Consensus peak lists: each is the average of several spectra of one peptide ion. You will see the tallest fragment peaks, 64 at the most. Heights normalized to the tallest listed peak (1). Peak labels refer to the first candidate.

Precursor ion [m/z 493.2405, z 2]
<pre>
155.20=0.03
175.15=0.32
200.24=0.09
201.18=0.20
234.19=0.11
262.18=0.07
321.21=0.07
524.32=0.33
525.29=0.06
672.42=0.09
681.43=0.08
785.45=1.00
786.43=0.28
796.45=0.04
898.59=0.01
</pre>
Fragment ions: 175.15 (y1), 524.32 (y4), 785.45 (y6), 898.59 (y7), 201.18 (b2), 321.21 (y2-NH3), 525.29 (y4+i), 786.43 (y6+i)
Suggested sequence: SLNFDAYR - 99%
Modifications: none
Intensity explained: 82%
Backbone bonds with an ion: 4 of 7

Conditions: The sample was prepared from Zea mays. The peptide ions were fragmented by HCD. Fragment m/z values are accurate only to about 0.5.